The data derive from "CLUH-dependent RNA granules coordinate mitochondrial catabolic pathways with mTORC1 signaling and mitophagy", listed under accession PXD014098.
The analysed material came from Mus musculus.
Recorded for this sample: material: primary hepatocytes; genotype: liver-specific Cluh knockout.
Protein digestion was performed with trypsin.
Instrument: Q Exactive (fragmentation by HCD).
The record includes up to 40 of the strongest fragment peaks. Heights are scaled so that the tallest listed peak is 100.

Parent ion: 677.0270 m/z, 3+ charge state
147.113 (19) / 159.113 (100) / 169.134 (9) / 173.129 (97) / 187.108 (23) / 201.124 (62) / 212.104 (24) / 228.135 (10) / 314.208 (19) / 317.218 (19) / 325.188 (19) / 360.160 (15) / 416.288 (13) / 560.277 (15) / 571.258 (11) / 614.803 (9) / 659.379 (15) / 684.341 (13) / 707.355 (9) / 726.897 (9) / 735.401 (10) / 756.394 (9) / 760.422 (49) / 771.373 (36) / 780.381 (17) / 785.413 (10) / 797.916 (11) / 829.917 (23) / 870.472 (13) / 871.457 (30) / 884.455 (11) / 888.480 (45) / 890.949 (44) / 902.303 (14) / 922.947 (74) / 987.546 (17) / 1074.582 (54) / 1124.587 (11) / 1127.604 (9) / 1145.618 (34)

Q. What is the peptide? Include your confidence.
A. TVLMN(+0.98)PNIASVQTNEVGLK (0.95)

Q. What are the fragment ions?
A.
147.113  y1
317.218  y3
159.113  y3++
416.288  y4
659.379  y6
760.422  y7
888.480  y8
987.546  y9
1074.582  y10
1145.618  y11
735.401  y14++
201.124  b2
314.208  b3
560.277  b5
771.373  b7
884.455  b8
870.472  y8-H2O
871.457  y8-NH3
1127.604  y11-H2O
173.129  a2
187.108  internal-SV
212.104  internal-PN
228.135  internal-NI
325.188  internal-PNI
360.160  internal-LMN(+0.98)

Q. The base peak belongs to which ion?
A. The peak at m/z 159.113 is the ion y3++, which here means the last 3 residues (GLK), charge 2+.

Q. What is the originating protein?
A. Carbamoyl-phosphate synthase [ammonia], mitochondrial (Cps1, Q8C196), residues 459 to 477.